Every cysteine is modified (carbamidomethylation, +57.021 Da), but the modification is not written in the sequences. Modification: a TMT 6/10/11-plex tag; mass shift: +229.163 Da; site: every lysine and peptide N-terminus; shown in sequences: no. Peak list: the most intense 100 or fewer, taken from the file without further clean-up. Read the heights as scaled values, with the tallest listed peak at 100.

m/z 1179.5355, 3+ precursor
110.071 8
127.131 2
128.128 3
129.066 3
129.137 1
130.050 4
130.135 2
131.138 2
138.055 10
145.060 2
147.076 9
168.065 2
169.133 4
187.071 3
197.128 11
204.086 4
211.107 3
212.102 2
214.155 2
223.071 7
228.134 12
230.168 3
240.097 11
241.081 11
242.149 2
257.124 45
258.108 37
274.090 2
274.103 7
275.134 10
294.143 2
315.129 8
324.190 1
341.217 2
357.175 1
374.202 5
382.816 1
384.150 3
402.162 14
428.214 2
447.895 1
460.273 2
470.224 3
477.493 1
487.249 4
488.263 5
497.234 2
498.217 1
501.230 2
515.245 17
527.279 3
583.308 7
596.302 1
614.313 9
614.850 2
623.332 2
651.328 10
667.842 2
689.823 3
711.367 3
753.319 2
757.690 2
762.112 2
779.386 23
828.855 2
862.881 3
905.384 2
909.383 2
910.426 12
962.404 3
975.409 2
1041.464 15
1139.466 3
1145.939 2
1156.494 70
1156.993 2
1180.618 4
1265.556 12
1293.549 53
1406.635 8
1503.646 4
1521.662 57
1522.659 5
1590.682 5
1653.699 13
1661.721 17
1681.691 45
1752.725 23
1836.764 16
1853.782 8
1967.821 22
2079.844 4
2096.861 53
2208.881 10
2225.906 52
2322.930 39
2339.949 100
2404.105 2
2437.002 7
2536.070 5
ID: GNSYQMMDHLDCATNEENPVISGEQIVQQ
Probability correct: 0.99
Monoisotopic mass: 3535.5857 Da | Intensity explained: 84% | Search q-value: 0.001 | Taxon: Homo sapiens | Neutral mass: 3535.585 Da | Residues whose order the peaks leave open: G1-S3, I21-I26
Ions assigned: 147.08: y1 | 275.13: y2 | 374.20: y3 | 488.26: b3 | 651.33: b4 | 779.39: b5 | 910.43: b6 | 1041.46: b7 | 1156.49: b8 | 1293.55: b9 | 1406.64: b10 | 1521.66: b11 | 1681.69: b12 | 1752.73: b13 | 1853.78: b14 | 1967.82: b15 | 2096.86: b16 | 2225.91: b17 | 2339.95: b18 | 2437.00: b19 | 2536.07: b20 | 129.07: y1-H2O | 257.12: y2-H2O | 258.11: y2-NH3 | 357.18: y3-NH3 | 1139.47: b8-NH3 | 1503.65: b11-H2O | 1836.76: b14-NH3 | 975.41: b15-H2O++ | 2079.84: b16-NH3 | 2208.88: b17-NH3 | 2322.93: b18-NH3 | 460.27: a3 | 623.33: a4 | 1265.56: a9 | 1653.70: a12 | 145.06: int. SG | 169.13: int. PV-CO | 187.07: int. GE | 197.13: int. PV | 212.10: int. NP | 214.16: int. QI-CO | 228.13: int. VQ | 242.15: int. QI | 274.10: int. SGE | 315.13: int. GEQ | 341.22: int. QIV | 402.16: int. SGEQ | 428.21: int. GEQI | 583.31: int. PVISGE | 110.07: Imm-H | 230.17: cleaved tag | 127.13: tag reporter | 128.13: tag reporter | 129.14: tag reporter | 130.14: tag reporter | 131.14: tag reporter | 1522.66: b11 isotope

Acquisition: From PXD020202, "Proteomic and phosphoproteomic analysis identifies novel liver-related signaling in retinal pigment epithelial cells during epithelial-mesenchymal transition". Sample origin: Homo sapiens. Urea lysis, reduction/alkylation, trypsin digestion, TMT 10-plex labelling, high-pH reversed-phase fractionation (24 global, 12 Fe3+-IMAC phospho fractions), nano C18 LC on Q Exactive, data-dependent HCD top 12. Conditions of this sample: strain: hiPSC-derived retinal pigment epithelium (from IMR-90 fibroblast iPSCs); material: cells. Cleavage enzyme: trypsin. Spectra from Q Exactive. These are deconvoluted peaks, so an ion of higher charge, the precursor included, can appear at its 1+ m/z.